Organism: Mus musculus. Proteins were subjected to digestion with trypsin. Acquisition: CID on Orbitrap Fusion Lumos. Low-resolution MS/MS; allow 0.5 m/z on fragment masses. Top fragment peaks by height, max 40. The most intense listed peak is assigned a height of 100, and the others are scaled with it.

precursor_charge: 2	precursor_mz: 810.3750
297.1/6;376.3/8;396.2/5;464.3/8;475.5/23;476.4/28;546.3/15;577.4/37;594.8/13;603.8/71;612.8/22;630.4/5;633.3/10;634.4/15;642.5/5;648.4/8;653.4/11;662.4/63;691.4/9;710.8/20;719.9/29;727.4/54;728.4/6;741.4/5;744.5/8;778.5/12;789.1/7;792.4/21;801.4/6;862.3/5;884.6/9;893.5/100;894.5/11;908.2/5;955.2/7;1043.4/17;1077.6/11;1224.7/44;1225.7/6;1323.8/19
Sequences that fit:
1) (tmt)-SFLGGDSPSM(ox)VDY 0.85
2) (tmt)-SFLGGDSP(ox)SMVDY 0.10
Modifications: a TMT 6/10/11-plex tag on the N-terminus and oxidation on M10; Chemical formula: C68[13C]4H107N14[15N]O25S; Monoisotopic mass: 1618.7388 Da; Mass error: -2.1 ppm; Cleavages seen: 9 of 12; Source protein: Glutathione S-transferase omega-1 (Gsto1, O09131); Residues: 162-174; Organism: Mus musculus; Precursor neutral mass: 1618.735 Da; Specificity: one end was not made by the enzyme
What each peak is for the leading candidate: 893.5: b7, 727.4: y6, 1224.7: b10, 577.4: b3, 1323.8: b11, 1043.4: y10, 634.4: b4, 778.5: a6, 894.5: b7+i, 1077.6: b9, 691.4: b5, 464.3: b2, 1225.7: b10+i, 297.1: y2, 728.4: y6+i, 801.4: p-H2O(2+), 396.2: y3, 630.4: y5